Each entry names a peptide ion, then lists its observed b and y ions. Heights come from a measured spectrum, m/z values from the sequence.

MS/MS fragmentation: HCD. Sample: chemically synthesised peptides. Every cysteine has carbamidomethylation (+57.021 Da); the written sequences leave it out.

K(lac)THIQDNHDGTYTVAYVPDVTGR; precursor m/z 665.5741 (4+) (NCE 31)
175.119   5% = y1; 232.140   1% = y2; 302.171   1% = b2; 322.672   43% = y6^2+; 333.188   4% = y3; 372.206   2% = y7^2+;
432.257   25% = y4; 439.230   3% = b3; 523.754   1% = b8^2+; 528.574   3% = b13^3+; 547.283   11% = y5; 552.314   2% = b4;
581.268   2% = b9^2+; 585.276   1% = b15^3+; 609.779   1% = b10^2+; 639.631   1% = b16^3+; 644.336   100% = y6; 660.302   10% = b11^2+;
680.373   1% = b5; 721.370   1% = y13^2+; 741.834   11% = b12^2+; 743.347   1% = b19^3+; 743.405   7% = y7; 749.880   1% = y14^2+;
792.358   19% = b13^2+; 795.400   2% = b6; 807.394   1% = y15^2+; 820.391   4% = y22^3+; 841.892   11% = b14^2+; 875.923   1% = y16^2+;
877.411   43% = b15^2+; 906.468   6% = y8; 958.942   5% = b16^2+; 977.505   4% = y9; 1008.477   1% = b17^2+; 1046.501   1% = b8;
1076.573   1% = y10; 1214.574   1% = b21^2+; 1218.550   1% = b10; 1319.597   1% = b11; 1482.661   1% = b12; 1682.777   1% = b14

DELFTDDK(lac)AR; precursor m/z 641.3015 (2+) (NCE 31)
175.119   17% = y1; 245.077   100% = b2; 246.156   5% = y2; 358.161   24% = b3; 389.190   1% = y6^2+; 446.272   12% = y3;
462.725   2% = y7^2+; 505.229   1% = b4; 519.267   1% = y8^2+; 561.299   14% = y4; 606.277   1% = b5; 676.326   23% = y5;
777.374   68% = y6; 924.442   65% = y7; 1036.447   1% = b8; 1037.526   12% = y8; 1166.569   1% = y9

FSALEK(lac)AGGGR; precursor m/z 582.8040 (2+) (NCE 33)
175.119   20% = y1; 232.140   1% = y2; 235.108   16% = b2; 289.162   7% = y3; 306.145   16% = b3; 346.183   34% = y4;
373.693   4% = y7^2+; 417.220   52% = y5; 419.229   4% = b4; 430.235   7% = y8^2+; 465.754   2% = y9^2+; 548.271   2% = b5;
617.337   60% = y6; 746.379   100% = y7; 859.463   52% = y8; 930.500   52% = y9; 933.468   2% = b9; 1017.532   35% = y10